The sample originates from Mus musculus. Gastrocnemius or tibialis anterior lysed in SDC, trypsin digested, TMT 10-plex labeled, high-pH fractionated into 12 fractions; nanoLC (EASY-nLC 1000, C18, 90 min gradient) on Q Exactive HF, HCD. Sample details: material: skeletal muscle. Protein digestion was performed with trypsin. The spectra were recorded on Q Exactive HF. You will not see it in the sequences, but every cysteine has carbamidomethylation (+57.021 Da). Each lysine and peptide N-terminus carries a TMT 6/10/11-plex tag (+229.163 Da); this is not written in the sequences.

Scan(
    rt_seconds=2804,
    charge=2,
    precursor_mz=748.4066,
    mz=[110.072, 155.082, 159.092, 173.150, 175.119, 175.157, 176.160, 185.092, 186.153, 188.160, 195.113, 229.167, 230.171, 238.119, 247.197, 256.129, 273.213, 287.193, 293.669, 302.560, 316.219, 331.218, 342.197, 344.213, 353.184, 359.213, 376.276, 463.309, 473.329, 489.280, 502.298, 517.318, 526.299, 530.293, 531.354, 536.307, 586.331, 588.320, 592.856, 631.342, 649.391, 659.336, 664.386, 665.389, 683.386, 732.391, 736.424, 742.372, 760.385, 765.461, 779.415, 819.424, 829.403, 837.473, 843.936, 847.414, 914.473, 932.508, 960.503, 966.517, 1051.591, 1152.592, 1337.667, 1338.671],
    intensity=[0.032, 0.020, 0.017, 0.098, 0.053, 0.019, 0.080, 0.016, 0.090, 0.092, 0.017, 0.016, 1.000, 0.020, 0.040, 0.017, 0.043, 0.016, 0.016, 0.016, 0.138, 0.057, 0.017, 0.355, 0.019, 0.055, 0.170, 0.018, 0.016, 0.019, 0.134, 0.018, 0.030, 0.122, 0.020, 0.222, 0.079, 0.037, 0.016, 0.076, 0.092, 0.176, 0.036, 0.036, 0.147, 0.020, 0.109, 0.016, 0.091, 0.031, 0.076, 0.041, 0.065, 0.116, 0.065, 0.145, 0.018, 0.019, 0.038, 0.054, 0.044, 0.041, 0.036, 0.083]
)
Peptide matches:
- NWETSICK (prob. 99%)
Chemical formula: C60[13C]8H108N14[15N]2O19S; Mass error: +5.3 ppm; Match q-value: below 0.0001; From protein: Dehydrogenase/reductase SDR family member 7C (Dhrs7c, Q8CHS7); Location: 235-242; Measured neutral mass: 1494.799 Da; Residues the ladder does not order: none
Identified fragments: imm W = 159.092 | tag ion = 230.171 | a1 = 316.219 | b1 = 344.213 | y1 = 376.276 | a2 = 502.298 | b2 = 530.293 | y2 = 536.307 | a3 = 631.342 | y3 = 649.391 | b3 = 659.336 | a4 = 732.391 | y4 = 736.424 | b4-H2O = 742.372 | b4 = 760.385 | a5 = 819.424 | b5-H2O = 829.403 | y5 = 837.473 | b5 = 847.414 | a6 = 932.508 | b6 = 960.503 | y6 = 966.517 | y7 = 1152.592